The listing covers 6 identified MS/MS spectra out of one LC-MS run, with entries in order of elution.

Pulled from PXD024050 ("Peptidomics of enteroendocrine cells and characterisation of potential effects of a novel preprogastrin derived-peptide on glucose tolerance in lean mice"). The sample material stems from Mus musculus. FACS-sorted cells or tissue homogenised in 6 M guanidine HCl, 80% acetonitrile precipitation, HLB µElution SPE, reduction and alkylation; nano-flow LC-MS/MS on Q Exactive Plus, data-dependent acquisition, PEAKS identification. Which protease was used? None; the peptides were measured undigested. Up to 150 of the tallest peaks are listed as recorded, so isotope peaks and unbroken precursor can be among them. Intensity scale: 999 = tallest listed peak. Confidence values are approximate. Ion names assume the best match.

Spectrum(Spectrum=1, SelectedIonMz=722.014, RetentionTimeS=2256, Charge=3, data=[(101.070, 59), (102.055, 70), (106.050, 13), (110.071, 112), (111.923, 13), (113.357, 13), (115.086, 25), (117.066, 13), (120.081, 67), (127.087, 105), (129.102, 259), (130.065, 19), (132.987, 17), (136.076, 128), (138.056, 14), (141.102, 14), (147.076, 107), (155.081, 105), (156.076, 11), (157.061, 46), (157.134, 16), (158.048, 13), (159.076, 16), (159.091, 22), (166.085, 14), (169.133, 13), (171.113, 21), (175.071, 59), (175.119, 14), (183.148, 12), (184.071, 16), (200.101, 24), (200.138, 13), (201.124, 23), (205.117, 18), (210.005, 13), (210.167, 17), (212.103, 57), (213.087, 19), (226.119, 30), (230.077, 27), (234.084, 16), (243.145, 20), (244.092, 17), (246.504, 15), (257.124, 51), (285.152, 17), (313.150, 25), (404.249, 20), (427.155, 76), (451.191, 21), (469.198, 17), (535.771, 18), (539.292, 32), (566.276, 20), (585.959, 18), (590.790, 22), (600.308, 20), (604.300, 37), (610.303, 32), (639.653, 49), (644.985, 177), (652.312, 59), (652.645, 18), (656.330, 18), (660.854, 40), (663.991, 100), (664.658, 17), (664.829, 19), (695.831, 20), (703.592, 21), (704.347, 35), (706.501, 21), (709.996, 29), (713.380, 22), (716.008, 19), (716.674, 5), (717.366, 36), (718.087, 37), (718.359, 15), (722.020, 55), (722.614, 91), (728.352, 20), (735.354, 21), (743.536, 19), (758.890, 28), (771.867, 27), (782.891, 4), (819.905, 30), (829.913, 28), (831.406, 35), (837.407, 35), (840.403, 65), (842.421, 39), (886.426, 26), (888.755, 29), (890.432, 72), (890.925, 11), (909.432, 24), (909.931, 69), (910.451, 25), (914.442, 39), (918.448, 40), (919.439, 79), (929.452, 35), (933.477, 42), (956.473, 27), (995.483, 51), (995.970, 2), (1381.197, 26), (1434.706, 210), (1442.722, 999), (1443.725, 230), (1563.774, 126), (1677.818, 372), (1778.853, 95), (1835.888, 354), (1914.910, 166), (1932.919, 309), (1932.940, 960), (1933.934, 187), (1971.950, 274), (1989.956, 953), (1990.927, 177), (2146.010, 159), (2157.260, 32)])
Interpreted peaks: y1 +S at 106.050 | y4 +KLG at 404.249 | y9(2+) at 539.292 | y13 at 1563.774 | y14 +N at 1677.818 | y15 +T at 1778.853 | y16 +G at 1835.888 | y16(2+) at 918.448 | y17 +P at 1932.940 | y17(3+) at 644.985 | y18 +G at 1989.956 | y18(2+) at 995.483 | y18(3+) at 663.991 | b2 +SS at 175.071 | y16-18(2+) at 909.432 | y16-17(2+) at 909.931 | y17-18 at 1914.910 | y18-18 at 1971.950 | b2-18 at 157.061 | b6-18 at 469.198 | a2 at 147.076 | precursor-18(3+) at 716.008 | internal-GP-28 at 127.087 | internal-GP at 155.081 | internal-GT at 159.076 | internal-LG at 171.113 | internal-GPG at 212.103 | internal-NK at 243.145 | internal-NE at 244.092 | internal-GPGT at 313.150 | imm(Q) at 101.070 | imm(E) at 102.055 | imm(F) at 120.081 | y17 M+1 at 1933.934
Peptide: SSGPGTNEDLEQRQFNKLGS
Match confidence: 90%
Close rivals: -

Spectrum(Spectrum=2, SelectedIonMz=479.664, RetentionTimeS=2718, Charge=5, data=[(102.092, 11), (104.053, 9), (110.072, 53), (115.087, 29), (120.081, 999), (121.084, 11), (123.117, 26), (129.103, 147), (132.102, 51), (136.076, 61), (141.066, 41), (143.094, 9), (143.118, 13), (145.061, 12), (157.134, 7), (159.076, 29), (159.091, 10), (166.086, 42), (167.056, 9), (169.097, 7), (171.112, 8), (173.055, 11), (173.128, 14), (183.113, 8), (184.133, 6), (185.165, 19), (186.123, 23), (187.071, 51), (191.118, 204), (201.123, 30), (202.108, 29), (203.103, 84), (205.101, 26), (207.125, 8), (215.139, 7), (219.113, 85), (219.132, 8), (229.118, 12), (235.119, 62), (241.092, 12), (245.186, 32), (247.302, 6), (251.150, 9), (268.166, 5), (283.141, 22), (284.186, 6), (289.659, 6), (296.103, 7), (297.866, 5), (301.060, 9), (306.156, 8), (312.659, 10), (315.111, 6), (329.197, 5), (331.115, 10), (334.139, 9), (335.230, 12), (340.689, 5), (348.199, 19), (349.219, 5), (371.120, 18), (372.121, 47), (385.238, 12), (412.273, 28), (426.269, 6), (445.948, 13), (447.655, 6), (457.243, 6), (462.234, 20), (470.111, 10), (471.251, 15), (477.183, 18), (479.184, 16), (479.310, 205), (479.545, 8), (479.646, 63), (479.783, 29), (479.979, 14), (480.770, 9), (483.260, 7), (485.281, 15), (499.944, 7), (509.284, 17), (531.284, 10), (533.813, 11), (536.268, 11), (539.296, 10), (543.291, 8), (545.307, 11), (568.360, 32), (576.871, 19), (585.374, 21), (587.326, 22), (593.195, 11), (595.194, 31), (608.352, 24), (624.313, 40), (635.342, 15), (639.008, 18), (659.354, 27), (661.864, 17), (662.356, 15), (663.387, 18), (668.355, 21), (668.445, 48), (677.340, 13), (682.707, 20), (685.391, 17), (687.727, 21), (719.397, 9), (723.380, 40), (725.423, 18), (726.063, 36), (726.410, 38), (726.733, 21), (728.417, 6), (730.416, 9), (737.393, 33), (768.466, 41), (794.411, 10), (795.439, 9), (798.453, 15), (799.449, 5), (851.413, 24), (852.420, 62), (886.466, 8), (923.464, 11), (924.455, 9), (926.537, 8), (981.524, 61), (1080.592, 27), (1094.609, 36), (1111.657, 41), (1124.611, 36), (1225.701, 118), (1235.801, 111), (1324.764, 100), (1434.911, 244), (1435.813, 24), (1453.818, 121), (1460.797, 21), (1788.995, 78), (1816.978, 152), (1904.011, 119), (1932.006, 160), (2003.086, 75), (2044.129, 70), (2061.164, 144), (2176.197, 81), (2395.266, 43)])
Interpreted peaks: y1 +L at 132.102 | y2 +I at 245.186 | y7 at 798.453 | y8 +K at 926.537 | y10 +GK at 1111.657 | y11 +N at 1225.701 | y12 +V at 1324.764 | y13 +E at 1453.818 | y13(3+) at 485.281 | y19 at 2061.164 | y19(3+) at 687.727 | y20 +D at 2176.197 | y20(3+) at 726.063 | b2 +FA at 219.113 | b3 +D at 334.139 | b9(2+) at 471.251 | y13-18 at 1435.813 | y19-17 at 2044.129 | b9-18 at 923.464 | b9-17 at 924.455 | b9-18(2+) at 462.234 | a2 at 191.118 | internal-DG-28 at 145.061 | internal-AD-28 at 159.076 | internal-AP at 169.097 | internal-DG at 173.055 | internal-TV-28 at 173.128 | internal-TV-18 at 183.113 | internal-GK at 186.123 | internal-AD at 187.071 | internal-TV at 201.123 | internal-PH-28 at 207.125 | internal-VE at 229.118 | internal-PH at 235.119 | internal-HI at 251.150 | internal-APH at 306.156 | imm(H) at 110.072 | imm(F) at 120.081 | imm(F) M+1 at 121.084 | y7 M+1 at 799.449
Peptide: FADGPRPTVEVNGKKFTAPHIL
Match confidence: 90%
Close rivals: -

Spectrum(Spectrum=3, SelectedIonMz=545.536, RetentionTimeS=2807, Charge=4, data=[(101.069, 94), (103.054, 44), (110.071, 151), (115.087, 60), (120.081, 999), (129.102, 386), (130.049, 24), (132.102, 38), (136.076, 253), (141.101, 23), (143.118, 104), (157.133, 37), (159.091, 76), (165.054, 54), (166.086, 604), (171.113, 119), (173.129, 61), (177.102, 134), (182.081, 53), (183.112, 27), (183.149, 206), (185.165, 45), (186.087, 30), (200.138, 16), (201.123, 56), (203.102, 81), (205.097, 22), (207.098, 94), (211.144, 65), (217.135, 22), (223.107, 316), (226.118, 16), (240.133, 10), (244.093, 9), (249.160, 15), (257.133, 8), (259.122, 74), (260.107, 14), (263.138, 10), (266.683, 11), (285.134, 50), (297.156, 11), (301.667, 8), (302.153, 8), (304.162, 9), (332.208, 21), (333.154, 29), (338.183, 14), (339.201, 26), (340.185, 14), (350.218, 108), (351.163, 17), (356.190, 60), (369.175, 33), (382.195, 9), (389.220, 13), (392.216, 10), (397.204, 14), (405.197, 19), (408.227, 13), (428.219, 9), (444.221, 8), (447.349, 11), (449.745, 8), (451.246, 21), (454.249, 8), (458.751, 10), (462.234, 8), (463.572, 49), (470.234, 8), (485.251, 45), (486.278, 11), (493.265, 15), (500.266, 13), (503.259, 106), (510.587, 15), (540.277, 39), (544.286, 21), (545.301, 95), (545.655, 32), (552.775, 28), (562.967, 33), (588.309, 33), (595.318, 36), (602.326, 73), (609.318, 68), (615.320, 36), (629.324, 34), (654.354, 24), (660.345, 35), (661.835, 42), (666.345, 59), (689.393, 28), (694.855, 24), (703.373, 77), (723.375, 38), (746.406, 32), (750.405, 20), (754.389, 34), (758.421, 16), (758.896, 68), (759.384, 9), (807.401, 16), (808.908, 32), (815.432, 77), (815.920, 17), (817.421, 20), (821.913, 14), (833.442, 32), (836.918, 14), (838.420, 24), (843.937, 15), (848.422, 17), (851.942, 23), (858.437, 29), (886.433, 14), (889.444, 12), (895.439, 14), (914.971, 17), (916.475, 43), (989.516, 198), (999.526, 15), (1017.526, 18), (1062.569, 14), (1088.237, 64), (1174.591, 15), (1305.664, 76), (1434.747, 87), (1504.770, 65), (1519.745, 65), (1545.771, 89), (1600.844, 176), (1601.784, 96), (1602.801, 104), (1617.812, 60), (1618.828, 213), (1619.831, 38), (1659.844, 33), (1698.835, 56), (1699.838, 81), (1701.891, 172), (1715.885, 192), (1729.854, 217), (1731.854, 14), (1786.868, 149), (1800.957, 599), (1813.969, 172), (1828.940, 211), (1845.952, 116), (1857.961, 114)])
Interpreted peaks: y1 +F at 166.086 | y2 +G at 223.107 | y3 +Q at 351.163 | y9(2+) at 503.259 | b2 +VA at 171.113 | b3 +M at 302.153 | b7(2+) at 408.227 | b10 +MLD at 1174.591 | b11 +M at 1305.664 | b13 +KA at 1504.770 | b14 +N at 1618.828 | b14(3+) at 540.277 | b15 +P at 1715.885 | b15(2+) at 858.437 | b16 +I at 1828.940 | b16(2+) at 914.971 | y2-18 at 205.097 | y3-18 at 333.154 | y14-18(2+) at 815.920 | b14-18 at 1600.844 | b14-17 at 1601.784 | b15-17 at 1698.835 | a2 at 143.118 | a16 at 1800.957 | internal-PIQ at 339.201 | imm(Q) at 101.069 | imm(F) at 120.081 | b14-17 M+1 at 1602.801 | b14 M+1 at 1619.831 | b15-17 M+1 at 1699.838
Peptide: VAMQTKRMLDMKANPIQGF
Match confidence: 99%
Close rivals: -

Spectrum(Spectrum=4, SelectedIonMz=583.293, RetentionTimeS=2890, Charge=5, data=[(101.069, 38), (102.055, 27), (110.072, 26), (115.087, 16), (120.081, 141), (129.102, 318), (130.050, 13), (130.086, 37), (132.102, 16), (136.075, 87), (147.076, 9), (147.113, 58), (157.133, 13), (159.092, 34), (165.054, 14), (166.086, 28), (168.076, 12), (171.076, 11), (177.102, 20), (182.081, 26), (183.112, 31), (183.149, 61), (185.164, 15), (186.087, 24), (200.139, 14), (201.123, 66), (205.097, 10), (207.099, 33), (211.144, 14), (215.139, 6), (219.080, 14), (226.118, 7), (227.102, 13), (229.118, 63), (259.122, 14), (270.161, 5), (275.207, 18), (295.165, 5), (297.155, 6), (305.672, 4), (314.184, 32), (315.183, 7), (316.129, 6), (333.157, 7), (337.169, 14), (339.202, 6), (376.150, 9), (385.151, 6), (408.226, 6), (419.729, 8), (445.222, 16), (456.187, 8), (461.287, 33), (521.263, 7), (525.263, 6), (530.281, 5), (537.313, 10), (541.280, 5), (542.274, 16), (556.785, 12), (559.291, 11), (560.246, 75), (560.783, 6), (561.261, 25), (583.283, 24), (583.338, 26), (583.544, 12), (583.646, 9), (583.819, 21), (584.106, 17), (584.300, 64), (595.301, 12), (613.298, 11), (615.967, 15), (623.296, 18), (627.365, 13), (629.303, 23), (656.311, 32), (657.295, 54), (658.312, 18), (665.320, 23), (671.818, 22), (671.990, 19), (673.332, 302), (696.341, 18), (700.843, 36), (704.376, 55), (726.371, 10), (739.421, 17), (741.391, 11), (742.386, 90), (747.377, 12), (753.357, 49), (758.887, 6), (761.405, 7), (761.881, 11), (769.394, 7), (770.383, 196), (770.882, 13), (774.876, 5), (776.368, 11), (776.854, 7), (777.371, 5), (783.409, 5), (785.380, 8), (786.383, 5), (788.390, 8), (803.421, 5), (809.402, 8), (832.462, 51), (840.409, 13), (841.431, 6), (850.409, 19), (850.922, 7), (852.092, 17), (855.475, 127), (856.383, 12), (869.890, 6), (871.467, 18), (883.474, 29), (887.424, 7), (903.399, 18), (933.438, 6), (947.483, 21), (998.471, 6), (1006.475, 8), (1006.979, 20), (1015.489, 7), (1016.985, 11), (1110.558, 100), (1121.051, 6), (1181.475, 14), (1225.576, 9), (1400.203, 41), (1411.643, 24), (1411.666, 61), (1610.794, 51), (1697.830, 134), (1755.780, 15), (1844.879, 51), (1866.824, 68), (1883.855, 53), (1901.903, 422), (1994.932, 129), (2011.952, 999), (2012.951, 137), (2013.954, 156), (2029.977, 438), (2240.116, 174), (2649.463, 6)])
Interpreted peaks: y1 +K at 147.113 | y2 +K at 275.207 | y3 +W at 461.287 | y5 +NE at 704.376 | y6 +K at 832.462 | y7 +D at 947.483 | y8 +Y at 1110.558 | y9 +D at 1225.576 | y9(2+) at 613.298 | y10 +W at 1411.666 | y12 +AK at 1610.794 | y13 +S at 1697.830 | y14 +F at 1844.879 | y15 +G at 1901.903 | y16 +Q at 2029.977 | y16(2+) at 1015.489 | y18 +PI at 2240.116 | y18(3+) at 747.377 | y19(3+) +N at 785.380 | b2 +LD at 229.118 | b5 +MKA at 559.291 | b6 +N at 673.332 | b6(2+) at 337.169 | b7 +P at 770.383 | b8 +I at 883.474 | y1-18 at 129.102 | y1-17 at 130.086 | y6-17(2+) at 408.226 | y11-17(2+) at 761.881 | y13-18(2+) at 840.409 | y16-18 at 2011.952 | y16-18(2+) at 1006.475 | y16-17(2+) at 1006.979 | b5-18 at 541.280 | b6-17 at 656.311 | b7-17 at 753.357 | b14-18(2+) at 742.386 | a2 at 201.123 | a8 at 855.475 | internal-GF-28 at 177.102 | internal-PI-28 at 183.149 | internal-AN at 186.087 | internal-KA at 200.139 | internal-GF at 205.097 | internal-PI at 211.144 | internal-KAN at 314.184 | internal-KW at 315.183 | internal-EW at 316.129 | internal-QGF at 333.157 | internal-PIQ at 339.202 | internal-MKAN at 445.222 | imm(Q) at 101.069 | imm(E) at 102.055 | imm(F) at 120.081 | imm(Y) at 136.075 | imm(W) at 159.092 | y16-18 M+1 at 2012.951 | y16-18 M+2 at 2013.954
Peptide: LDMKANPIQGFSAKWDYDKNEWKK
Match confidence: 99%
Close rivals: -

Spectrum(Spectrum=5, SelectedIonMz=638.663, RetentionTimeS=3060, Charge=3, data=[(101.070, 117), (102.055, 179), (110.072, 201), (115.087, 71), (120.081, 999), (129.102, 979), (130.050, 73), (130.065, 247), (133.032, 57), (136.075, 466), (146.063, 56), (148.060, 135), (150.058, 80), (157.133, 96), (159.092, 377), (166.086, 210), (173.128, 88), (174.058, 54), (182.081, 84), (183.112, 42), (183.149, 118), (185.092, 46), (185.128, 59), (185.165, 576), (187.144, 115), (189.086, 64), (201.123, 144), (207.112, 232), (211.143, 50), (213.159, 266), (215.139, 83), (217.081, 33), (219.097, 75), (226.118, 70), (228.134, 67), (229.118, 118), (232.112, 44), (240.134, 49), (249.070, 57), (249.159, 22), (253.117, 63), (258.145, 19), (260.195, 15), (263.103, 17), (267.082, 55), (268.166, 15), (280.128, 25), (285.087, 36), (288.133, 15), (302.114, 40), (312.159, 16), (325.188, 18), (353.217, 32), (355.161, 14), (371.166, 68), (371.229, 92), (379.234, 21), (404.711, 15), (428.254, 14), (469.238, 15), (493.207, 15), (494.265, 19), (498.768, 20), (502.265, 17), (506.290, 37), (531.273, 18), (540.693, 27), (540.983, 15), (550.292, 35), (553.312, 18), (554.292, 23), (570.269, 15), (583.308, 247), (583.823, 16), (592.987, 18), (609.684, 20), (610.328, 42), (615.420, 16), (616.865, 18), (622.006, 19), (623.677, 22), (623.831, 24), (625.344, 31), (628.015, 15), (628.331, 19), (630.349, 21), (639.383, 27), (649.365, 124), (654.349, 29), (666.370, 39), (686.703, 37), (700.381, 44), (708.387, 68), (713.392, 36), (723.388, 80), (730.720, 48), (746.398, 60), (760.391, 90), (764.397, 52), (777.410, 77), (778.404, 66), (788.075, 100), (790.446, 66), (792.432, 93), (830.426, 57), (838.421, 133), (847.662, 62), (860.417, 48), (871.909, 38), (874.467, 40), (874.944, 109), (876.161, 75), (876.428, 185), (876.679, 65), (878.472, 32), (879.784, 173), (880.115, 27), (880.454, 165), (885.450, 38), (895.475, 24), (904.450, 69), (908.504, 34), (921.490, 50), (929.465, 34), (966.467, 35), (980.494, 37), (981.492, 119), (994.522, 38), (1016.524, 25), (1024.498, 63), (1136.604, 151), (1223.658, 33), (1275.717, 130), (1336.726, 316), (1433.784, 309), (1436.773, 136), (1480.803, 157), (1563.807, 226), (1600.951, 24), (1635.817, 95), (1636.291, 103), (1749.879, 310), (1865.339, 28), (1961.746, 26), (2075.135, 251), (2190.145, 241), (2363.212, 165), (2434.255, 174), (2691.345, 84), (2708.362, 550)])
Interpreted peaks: y1 +F at 166.086 | y2 +N at 280.128 | y7 at 777.410 | b2 +KE at 258.145 | b3 +L at 371.229 | b5 +PD at 583.308 | b7(2+) +PQ at 404.711 | b8(2+) +E at 469.238 | b9 +S at 1024.498 | b14 at 1563.807 | b16(2+) +AN at 874.944 | y2-17 at 263.103 | b2-18 at 240.134 | b3-18 at 353.217 | imm(Q) at 101.070 | imm(E) at 102.055 | imm(F) at 120.081
Peptide: KELPDPQESIQRAAANF
Match confidence: 90%
Close rivals: -

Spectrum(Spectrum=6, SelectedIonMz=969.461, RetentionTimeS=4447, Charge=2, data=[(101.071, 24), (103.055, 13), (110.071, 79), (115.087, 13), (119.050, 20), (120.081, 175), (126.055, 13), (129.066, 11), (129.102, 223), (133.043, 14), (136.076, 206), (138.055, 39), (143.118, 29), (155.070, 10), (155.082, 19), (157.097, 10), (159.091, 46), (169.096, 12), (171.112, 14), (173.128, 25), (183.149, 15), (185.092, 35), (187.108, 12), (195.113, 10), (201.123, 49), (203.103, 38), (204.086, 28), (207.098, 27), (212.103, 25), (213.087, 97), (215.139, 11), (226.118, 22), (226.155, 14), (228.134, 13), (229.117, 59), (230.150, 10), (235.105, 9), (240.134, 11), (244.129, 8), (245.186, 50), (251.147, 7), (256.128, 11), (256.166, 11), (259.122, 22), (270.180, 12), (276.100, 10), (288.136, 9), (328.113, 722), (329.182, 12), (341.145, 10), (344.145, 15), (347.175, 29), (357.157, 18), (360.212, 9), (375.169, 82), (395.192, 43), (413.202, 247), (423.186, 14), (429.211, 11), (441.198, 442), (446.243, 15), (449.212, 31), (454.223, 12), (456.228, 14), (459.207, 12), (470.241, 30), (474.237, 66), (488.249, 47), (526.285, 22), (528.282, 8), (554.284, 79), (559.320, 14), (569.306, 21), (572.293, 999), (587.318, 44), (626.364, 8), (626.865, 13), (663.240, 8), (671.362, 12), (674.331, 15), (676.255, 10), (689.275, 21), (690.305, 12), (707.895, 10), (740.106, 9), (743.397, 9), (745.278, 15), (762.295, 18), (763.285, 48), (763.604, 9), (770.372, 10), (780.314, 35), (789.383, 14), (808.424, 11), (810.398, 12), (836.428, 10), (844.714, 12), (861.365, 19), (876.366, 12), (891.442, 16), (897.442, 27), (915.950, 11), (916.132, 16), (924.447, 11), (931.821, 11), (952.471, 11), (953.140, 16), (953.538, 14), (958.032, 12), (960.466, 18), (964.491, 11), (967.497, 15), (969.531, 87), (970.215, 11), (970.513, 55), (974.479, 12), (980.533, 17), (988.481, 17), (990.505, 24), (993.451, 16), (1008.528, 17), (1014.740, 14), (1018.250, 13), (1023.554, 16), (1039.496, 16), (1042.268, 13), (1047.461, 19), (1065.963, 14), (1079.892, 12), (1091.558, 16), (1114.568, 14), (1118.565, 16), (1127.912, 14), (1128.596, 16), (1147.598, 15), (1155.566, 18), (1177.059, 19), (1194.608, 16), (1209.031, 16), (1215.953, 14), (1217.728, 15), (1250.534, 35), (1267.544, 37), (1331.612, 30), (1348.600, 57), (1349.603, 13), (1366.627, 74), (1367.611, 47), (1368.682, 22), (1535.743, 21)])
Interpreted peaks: y2 +LL at 245.186 | y3 +D at 360.212 | y5 +PD at 572.293 | y6 +V at 671.362 | y8 +YG at 891.442 | b2 +VS at 187.108 | b4 +MG at 375.169 | b5 +V at 474.237 | b6 +I at 587.318 | b8 +SD at 789.383 | b11 +GNS at 1047.461 | b13 +YG at 1267.544 | b14 +V at 1366.627 | y5-18 at 554.284 | b2-18 at 169.096 | b4-18 at 357.157 | b5-18 at 456.228 | b6-18 at 569.306 | b13-17 at 1250.534 | b14-18 at 1348.600 | a4 at 347.175 | a5 at 446.243 | precursor-18(2+) at 960.466 | internal-GVI at 270.180 | internal-SMG at 276.100 | internal-MGV at 288.136 | internal-PDD at 328.113 | internal-DDL at 344.145 | internal-PDDL at 441.198 | imm(Y) at 136.076 | b14-18 M+1 at 1349.603
Peptide: VSMGVISDGNSYGVPDDLL
Match confidence: 90%
Close rivals: -